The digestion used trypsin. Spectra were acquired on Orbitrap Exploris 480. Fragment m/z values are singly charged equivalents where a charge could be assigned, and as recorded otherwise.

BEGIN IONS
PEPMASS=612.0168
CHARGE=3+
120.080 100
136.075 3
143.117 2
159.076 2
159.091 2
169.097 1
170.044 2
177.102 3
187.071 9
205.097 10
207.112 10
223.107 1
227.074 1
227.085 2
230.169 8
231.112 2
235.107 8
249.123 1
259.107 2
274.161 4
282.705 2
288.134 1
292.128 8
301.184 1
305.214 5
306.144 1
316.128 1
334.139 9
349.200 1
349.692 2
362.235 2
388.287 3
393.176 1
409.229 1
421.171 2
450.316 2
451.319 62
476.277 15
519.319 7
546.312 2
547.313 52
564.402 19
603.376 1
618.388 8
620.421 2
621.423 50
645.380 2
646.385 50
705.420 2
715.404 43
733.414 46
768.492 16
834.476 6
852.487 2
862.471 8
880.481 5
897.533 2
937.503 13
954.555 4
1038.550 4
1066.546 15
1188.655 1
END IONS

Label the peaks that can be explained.
451.32 is y1; 564.40 is y2; 282.71 is y2^2; 621.42 is y3; 768.49 is y4; 897.53 is y5; 954.56 is y6; 1188.66 is y8; 362.24 is b1; 476.28 is b2; 547.31 is b3; 646.39 is b4; 733.41 is b5; 880.48 is b6; 937.50 is b7; 1066.55 is b8; 715.40 is b5-H2O; 862.47 is b6-H2O; 519.32 is a3; 618.39 is a4; 705.42 is a5; 852.49 is a6; 1038.55 is a8; 159.08 is int(GE-CO); 177.10 is int(FG-CO); 187.07 is int(GE); 205.10 is int(FG); 207.11 is int(SF-CO); 235.11 is int(SF); 292.13 is int(SFG); 316.13 is int(FGE-H2O); 334.14 is int(FGE); 421.17 is int(SFGE); 120.08 is immonium F; 305.21 is whole tag

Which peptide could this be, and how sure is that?
(+304.21)-GNAVSFGEFGLK(+304.21) [99%]

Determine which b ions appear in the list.
b1, b2, b3, b4, b5, b6, b7 and b8.

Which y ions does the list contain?
y1, y2, y3, y4, y5, y6 and y8.

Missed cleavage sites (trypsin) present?
No site was missed.